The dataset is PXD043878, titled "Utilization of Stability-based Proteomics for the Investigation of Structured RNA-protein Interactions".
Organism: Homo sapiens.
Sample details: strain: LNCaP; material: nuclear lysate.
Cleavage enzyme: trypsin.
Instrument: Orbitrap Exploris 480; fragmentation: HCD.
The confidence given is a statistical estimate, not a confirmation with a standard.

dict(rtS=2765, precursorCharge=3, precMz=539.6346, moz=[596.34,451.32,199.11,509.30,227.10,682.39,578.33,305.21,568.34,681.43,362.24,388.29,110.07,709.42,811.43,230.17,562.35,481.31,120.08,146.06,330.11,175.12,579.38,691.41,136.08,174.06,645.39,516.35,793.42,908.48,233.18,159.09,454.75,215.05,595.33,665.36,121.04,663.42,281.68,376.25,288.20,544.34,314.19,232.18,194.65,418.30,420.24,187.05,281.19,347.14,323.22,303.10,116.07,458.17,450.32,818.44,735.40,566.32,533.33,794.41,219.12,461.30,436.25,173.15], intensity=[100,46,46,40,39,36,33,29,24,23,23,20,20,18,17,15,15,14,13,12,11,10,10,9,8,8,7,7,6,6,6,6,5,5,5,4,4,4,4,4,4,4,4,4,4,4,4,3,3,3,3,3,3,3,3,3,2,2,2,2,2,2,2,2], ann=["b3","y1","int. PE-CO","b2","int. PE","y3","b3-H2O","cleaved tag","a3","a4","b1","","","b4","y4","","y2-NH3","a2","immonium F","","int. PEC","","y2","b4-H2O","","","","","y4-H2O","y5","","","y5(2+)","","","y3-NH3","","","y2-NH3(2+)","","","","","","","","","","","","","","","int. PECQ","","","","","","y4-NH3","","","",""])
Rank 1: [TMTpro]-GFSIPECQK[TMTpro] (0.99)
Elemental formula: C60[13C]14H119N13[15N]4O20S
Calculated monoisotopic mass: 1615.8889 Da
Mass error: -4.3 ppm
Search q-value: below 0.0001
Protein's organism: Homo sapiens
Precursor neutral mass: 1615.882 Da
Residues the ladder does not order: none